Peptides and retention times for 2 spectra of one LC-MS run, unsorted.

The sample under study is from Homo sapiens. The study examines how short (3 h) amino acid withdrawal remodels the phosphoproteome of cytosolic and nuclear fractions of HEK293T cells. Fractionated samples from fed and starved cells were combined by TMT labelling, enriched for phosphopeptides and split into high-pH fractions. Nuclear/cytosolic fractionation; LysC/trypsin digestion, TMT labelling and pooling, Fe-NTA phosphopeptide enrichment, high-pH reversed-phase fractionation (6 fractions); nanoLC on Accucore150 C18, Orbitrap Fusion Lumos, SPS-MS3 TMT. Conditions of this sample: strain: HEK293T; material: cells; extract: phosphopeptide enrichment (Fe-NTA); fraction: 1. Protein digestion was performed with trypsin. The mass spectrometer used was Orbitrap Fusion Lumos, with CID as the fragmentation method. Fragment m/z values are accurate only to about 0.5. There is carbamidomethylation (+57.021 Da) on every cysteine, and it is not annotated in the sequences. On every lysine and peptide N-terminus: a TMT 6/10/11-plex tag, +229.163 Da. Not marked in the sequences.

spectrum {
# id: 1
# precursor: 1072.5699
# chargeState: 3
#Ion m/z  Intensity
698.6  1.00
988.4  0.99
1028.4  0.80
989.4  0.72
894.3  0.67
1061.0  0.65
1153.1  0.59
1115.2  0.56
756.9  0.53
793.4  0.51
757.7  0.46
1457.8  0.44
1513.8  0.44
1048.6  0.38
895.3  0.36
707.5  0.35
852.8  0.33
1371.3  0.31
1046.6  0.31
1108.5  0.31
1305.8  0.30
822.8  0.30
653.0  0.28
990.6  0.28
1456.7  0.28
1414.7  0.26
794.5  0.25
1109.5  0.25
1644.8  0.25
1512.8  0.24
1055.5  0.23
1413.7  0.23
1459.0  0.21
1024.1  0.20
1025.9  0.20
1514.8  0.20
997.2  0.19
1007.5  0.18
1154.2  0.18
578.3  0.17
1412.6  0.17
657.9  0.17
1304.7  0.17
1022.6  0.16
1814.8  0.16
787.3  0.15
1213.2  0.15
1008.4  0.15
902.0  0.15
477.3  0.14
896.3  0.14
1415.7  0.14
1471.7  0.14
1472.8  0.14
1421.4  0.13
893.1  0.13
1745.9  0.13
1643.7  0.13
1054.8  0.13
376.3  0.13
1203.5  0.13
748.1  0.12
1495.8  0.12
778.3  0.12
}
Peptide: TTPSATSLPQTVVMTS(ph)PVTLTSQTTK (90%); or TTPSATSLPQTVVMT(ph)SPVTLTSQTTK (10%)
The fragments leave the site open.
Peaks accounted for, assuming the first:
m/z 376.3: y1
m/z 477.3: y2
m/z 578.3: y3
m/z 653.0: y10(2+)
m/z 657.9: b11(2+)
m/z 756.9: b13(2+)
m/z 793.4: y5
m/z 794.5: y5+i
m/z 822.8: b14(2+)
m/z 852.8: y13(2+) or y14-H3PO4(2+)
m/z 893.1: y14-H2O(2+)
m/z 894.3: y6
m/z 895.3: y6+i
m/z 902.0: y14(2+)
m/z 988.4: b8
m/z 989.4: b8+i
m/z 1007.5: y7
m/z 1008.4: y7+i
m/z 1054.8: b18(2+)
m/z 1108.5: y8
m/z 1109.5: y8+i
m/z 1304.7: y10
m/z 1413.7: b12
m/z 1471.7: y11
m/z 1472.8: y11+i
m/z 1512.8: b13
m/z 1643.7: b14
Recorded at 101.3 min

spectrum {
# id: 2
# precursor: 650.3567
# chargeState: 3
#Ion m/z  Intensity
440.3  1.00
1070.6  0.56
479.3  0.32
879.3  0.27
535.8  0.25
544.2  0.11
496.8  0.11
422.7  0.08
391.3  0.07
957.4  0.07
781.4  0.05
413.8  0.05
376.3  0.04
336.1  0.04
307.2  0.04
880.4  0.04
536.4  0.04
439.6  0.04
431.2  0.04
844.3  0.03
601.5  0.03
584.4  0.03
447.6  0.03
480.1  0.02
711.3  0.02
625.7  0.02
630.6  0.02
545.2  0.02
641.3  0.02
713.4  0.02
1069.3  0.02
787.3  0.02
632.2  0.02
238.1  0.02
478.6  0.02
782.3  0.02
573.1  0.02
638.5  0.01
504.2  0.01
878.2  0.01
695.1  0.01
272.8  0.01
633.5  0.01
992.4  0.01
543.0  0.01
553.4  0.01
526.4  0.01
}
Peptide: SPPTTMLLPAS(ph)PAK (99%)
Peaks accounted for:
m/z 307.2: y4-H3PO4(2+)
m/z 376.3: y1
m/z 391.3: y6-H3PO4(2+)
m/z 422.7: b6(2+)
m/z 440.3: y6(2+)
m/z 479.3: b7(2+)
m/z 496.8: y7(2+)
m/z 535.8: b8(2+)
m/z 544.2: y3
m/z 545.2: y3+i
m/z 711.3: y4
m/z 781.4: y6-H3PO4
m/z 844.3: b6
m/z 879.3: y6
m/z 880.4: y6+i
m/z 957.4: b7
m/z 992.4: y7
m/z 1070.6: b8
Recorded at 92.9 min